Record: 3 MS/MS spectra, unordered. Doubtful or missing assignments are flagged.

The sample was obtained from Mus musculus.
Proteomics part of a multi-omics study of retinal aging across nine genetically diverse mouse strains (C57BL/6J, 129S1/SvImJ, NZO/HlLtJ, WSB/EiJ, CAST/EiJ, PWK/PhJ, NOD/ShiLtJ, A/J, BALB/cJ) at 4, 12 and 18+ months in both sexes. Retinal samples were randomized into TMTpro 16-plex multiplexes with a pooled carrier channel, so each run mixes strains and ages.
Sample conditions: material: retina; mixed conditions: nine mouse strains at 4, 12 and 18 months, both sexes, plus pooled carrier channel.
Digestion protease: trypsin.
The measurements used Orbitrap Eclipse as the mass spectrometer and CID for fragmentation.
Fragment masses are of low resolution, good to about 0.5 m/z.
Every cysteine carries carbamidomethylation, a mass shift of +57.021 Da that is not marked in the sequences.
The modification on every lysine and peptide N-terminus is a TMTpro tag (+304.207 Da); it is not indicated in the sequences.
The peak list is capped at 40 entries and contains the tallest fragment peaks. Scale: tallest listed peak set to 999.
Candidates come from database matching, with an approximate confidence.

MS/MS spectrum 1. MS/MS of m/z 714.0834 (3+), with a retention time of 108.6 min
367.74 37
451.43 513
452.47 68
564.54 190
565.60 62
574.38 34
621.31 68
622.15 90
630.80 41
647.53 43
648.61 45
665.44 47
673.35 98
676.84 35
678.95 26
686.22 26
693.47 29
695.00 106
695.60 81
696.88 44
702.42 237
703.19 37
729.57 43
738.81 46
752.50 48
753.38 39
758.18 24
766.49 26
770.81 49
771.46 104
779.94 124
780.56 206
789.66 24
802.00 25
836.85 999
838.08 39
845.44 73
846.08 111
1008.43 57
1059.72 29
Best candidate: TPVTNLESLESTLK (strong, 90%)
Fragment matches:
451.43  y(1)
452.47  y(1) isotope
564.54  y(2)
565.60  y(2) isotope
647.53  y(3)-H2O
665.44  y(3)
695.00  b(10)(2+)
752.50  y(4)
779.94  b(12)-H2O(2+)
836.85  b(13)-H2O(2+)
1059.72  b(7)

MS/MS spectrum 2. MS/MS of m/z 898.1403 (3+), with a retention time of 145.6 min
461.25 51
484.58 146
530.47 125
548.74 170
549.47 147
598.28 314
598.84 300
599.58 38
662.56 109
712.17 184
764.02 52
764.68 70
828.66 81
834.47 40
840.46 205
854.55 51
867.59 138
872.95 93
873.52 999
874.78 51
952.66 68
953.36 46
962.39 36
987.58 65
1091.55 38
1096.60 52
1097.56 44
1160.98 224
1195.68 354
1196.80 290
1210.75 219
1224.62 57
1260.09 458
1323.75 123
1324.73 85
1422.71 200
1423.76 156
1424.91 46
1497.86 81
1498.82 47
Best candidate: GPAPLNLEVPAYEFTSDDVVVVG (weak, 60%)
Fragment matches:
484.58  b(7)(2+)
530.47  b(3)
598.84  b(9)(2+)
599.58  a(4)
764.02  b(12)(2+)
828.66  b(13)(2+)
854.55  b(6)
873.52  y(9)-NH3 or b(22)(3+)
952.66  b(15)(2+)
1096.60  b(8)
1097.56  b(8) isotope
1160.98  b(19)(2+)
1195.68  b(9)
1196.80  b(9) isotope
1260.09  b(21)(2+)
1497.86  y(14)
1498.82  y(14) isotope

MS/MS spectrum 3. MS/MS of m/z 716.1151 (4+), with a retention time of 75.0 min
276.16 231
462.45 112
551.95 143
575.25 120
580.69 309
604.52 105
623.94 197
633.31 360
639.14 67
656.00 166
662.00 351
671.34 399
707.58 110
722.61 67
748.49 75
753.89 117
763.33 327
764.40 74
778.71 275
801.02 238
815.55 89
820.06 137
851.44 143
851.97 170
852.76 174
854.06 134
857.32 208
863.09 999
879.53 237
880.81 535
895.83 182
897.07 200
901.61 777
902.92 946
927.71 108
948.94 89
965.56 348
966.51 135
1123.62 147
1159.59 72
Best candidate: ISVCDEDKFGHNEFIGETR (very strong, 99%)
Fragment matches:
276.16  y(2)
551.95  y(9)(2+)
575.25  y(5)
580.69  y(12)(3+) or y(10)(2+)
604.52  b(3)
633.31  b(11)(3+)
662.00  y(14)(3+)
671.34  b(12)(3+)
722.61  y(6)
763.33  b(14)(3+)
778.71  b(8)(2+)
801.02  b(15)(3+)
815.55  y(18)(3+)
820.06  b(16)(3+)
851.44  y(7)
851.97  b(9)(2+)
863.09  b(17)(3+)
879.53  b(5)
880.81  b(10)(2+)
927.71  y(13)(2+)
948.94  b(11)(2+)
965.56  y(8)
966.51  y(8) isotope
1123.62  b(7)
1159.59  y(10)